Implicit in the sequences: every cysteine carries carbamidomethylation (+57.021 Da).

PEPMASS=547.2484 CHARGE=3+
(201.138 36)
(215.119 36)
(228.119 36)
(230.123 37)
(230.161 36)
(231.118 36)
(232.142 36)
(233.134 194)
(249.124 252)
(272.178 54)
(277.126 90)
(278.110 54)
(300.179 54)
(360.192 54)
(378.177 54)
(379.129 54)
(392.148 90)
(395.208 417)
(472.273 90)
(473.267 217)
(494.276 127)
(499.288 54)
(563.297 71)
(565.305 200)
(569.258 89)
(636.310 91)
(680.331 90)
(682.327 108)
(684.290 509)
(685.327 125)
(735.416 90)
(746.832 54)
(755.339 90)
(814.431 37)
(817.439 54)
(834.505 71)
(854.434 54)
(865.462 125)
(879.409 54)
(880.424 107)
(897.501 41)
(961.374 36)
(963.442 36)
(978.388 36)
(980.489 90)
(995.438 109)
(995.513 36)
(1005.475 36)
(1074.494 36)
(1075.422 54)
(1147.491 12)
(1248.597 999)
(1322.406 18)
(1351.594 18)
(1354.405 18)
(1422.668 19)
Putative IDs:
* FEDPRDAEDAVYGR: almost certain, 99%
Mods: none
Formula: C70H102N20O26
Monoisotopic mass: 1638.7274 Da
Precursor mass error: -2.5 ppm
Matched intensity: 47%
Cleavages seen: 10 of 13
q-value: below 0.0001
Order not shown by the fragments: P4-R5, A7-E8, G13-R14
Peak annotations: 232.142 (y2), 395.208 (y3), 494.276 (y4), 565.305 (y5), 680.331 (y6), 880.424 (y8), 995.438 (y9), 1248.597 (y11), 682.327 (y12++), 746.832 (y13++), 392.148 (b3), 1075.422 (b9), 378.177 (y3-NH3), 249.124 (a2)

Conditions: Organism: Oncorhynchus mykiss. Recorded for this sample: material: posterior intestinal mucosa; treatment: Yersinia ruckeri biotype 2 (A7959-11) bath exposure; time: 3 days post exposure; extract: FASP tryptic digest. Proteolytic enzyme: trypsin. The measurements were made on TripleTOF 5600.